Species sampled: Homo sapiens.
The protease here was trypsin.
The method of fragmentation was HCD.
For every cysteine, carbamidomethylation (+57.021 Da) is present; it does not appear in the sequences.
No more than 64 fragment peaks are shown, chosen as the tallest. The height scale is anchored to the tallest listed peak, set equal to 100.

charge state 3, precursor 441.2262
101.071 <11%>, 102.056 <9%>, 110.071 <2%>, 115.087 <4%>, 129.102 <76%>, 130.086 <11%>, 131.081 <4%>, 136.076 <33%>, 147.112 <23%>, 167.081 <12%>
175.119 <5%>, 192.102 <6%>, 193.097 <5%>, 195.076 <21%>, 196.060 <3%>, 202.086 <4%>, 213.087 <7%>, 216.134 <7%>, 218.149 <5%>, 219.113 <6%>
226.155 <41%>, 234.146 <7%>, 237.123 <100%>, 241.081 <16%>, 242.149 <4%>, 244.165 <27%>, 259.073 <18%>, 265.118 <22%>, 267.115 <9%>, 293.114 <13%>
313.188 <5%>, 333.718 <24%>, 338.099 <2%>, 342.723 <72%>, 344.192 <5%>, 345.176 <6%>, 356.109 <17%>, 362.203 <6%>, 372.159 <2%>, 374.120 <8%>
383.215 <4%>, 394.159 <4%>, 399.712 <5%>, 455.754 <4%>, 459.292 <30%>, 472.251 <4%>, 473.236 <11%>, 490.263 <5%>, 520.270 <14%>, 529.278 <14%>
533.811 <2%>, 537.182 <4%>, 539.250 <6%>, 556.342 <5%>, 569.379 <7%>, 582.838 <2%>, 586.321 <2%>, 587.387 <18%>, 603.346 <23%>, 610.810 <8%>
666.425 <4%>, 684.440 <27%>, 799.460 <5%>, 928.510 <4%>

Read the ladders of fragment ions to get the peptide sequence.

At charge 3+, a precursor m/z of 441.2262 gives a neutral mass of 1320.657 Da.

y ladder, read from the C-terminal end, beginning with water plus a proton (19.018):
y1 147.112: +128.094 = K
y2 244.165: +97.053 = P
y4 459.292: +215.127 = a gap consistent with K + S
y5 587.387: +128.095 = K
y6 684.440: +97.053 = P
y7 799.460: +115.020 = D
y8 928.510: +129.050 = E
Delta mass, final y ion to intact peptide (MH+): 393.15 = residues not identified by this step

b fragments, read from the N-terminus, starting with one proton (1.007):
b2 265.118: +264.111 = a gap consistent with T + Y
b3 394.159: +129.041 = E

What the steps support is [gap 264.111]EEDPK[gap 215.127]PK; they leave the rest open.

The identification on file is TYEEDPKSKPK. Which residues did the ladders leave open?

264.111: TY, 264.111 by calculation
215.127: SK, 215.127 by calculation
Whole peptide: calculated 1320.656 Da, measured 1320.657.

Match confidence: firm
Ion assignments:
y1	147.112
y2	244.165
y4	459.292
y5	587.387
y6	684.440
y6^2	342.723
y7	799.460
y8	928.510
y9^2	529.278
y10^2	610.810
b2	265.118
b3	394.159
y1-H2O	129.102
y1-NH3	130.086
y2-H2O	226.155
y5-H2O	569.379
y6-H2O	666.425
y6-H2O^2	333.718
y8-H2O^2	455.754
y9-H2O^2	520.270
a2	237.123
internal-DP	213.087
internal-KS	216.134
internal-YE	293.114
internal-PKS	313.188
internal-EED-H2O	356.109
internal-EED	374.120
internal-YEED	537.182
immonium E	102.056
immonium Y	136.076